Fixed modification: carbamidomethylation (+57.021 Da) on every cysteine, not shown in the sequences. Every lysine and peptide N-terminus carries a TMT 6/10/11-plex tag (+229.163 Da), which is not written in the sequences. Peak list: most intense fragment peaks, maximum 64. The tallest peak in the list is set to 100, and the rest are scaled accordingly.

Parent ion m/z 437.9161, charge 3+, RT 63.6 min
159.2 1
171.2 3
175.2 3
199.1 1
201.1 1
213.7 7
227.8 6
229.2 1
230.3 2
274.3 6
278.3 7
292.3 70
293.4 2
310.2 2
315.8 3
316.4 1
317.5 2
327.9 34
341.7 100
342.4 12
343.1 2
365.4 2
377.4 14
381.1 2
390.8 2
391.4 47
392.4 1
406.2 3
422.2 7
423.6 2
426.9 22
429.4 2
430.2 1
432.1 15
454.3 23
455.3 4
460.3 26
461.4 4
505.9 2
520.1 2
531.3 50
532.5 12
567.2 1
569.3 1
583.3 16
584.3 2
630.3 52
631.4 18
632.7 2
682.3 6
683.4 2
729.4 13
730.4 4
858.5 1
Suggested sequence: SHEVVAWVR
Confidence: firm, 99%
Competing matches: n/a
Formula: C57[13C]4H95N16[15N]O15
Monoisotopic mass: 1310.7298 Da
Precursor error: -2.5 ppm
Taxon: Paratrimastix pyriformis
Precursor neutral mass: 1310.726 Da
Specificity: one end was not made by the enzyme
Order taken from the database: S1-H2
Annotation:
159.2 1 unknown
171.2 3 unknown
175.2 3 y1+
199.1 1 unknown
201.1 1 unknown
213.7 7 unknown
227.8 6 b2++
229.2 1 unknown
230.3 2 unknown
274.3 6 y2+
278.3 7 unknown
292.3 70 b3++
293.4 2 unknown
310.2 2 unknown
315.8 3 y5++
316.4 1 unknown
317.5 2 unknown
327.9 34 unknown
341.7 100 b4++
342.4 12 unknown
343.1 2 unknown
365.4 2 unknown
377.4 14 unknown
381.1 2 unknown
390.8 2 unknown
391.4 47 b5++
392.4 1 unknown
406.2 3 unknown
422.2 7 unknown
423.6 2 unknown
426.9 22 b6++
429.4 2 unknown
430.2 1 unknown
432.1 15 prec-H2O+++
454.3 23 b2+
455.3 4 b2+ M+1
460.3 26 y3+
461.4 4 y3+ M+1
505.9 2 unknown
520.1 2 b7++
531.3 50 y4+
532.5 12 y4+ M+1
567.2 1 unknown
569.3 1 unknown
583.3 16 b3+
584.3 2 b3+ M+1
630.3 52 y5+
631.4 18 y5+ M+1
632.7 2 unknown
682.3 6 b4+
683.4 2 b4+ M+1
729.4 13 y6+
730.4 4 y6+ M+1
858.5 1 y7+

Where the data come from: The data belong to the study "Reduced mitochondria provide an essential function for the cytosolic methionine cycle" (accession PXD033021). The material is from Paratrimastix pyriformis. The sample: material: cells; tmt channels: differential centrifugation subcellular fractions (LOPIT). The protease here was trypsin. For these measurements the instrument was Orbitrap Fusion and fragmentation was done by CID. Fragment masses are of low resolution, good to about 0.5 m/z.